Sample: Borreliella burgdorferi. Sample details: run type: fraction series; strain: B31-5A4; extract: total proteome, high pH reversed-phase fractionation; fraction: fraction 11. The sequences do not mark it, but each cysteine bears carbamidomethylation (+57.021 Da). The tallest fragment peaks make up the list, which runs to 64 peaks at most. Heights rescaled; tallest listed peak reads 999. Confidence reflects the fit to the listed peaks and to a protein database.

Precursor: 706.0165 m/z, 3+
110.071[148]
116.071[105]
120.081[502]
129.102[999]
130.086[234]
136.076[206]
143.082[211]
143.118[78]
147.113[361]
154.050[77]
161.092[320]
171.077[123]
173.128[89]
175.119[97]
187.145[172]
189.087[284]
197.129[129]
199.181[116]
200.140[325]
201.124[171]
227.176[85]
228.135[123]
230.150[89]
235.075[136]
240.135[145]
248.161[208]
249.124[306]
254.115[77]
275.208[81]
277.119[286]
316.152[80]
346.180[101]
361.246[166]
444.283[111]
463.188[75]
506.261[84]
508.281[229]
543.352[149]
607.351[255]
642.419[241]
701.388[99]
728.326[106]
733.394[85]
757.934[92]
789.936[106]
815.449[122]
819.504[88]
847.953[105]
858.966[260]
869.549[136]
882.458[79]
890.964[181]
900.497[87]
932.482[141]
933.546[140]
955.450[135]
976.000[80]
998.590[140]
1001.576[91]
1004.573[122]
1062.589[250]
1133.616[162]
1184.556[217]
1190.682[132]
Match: TSM(+15.99)SDLM(+15.99)QKENIVVM(+15.99)LTK
Probability: 0.99
Modifications: oxidation on M3, oxidation on M7 and oxidation on M15
Elemental formula: C87H154N22O32S3
Mass error: +0.7 ppm
Intensity explained: 54%
Observed mass: 2115.028 Da
Identified fragments: 116.071 [y2-NH3++]; 129.102 [y1-H2O]; 130.086 [y1-NH3]; 147.113 [y1]; 161.092 [a2]; 171.077 [b2-H2O]; 189.087 [b2]; 230.150 [y2-H2O]; 248.161 [y2]; 316.152 [int SDL]; 346.180 [int VVM(+15.99)]; 361.246 [y3]; 444.283 [y4-CH4SO]; 463.188 [int M(+15.99)SDL]; 508.281 [y4]; 543.352 [y5-CH4SO]; 607.351 [y5]; 642.419 [y6-CH4SO]; 701.388 [y12-CH4SO++]; 733.394 [y12++]; 757.934 [y13-CH4SO++]; 789.936 [y13++]; 819.504 [y7]; 858.966 [y15-CH4SO++]; 869.549 [y8-CH4SO]; 882.458 [y15-NH3++]; 890.964 [y15++]; 933.546 [y8]; 998.590 [y9-CH4SO]; 1062.589 [y9]; 1190.682 [y10]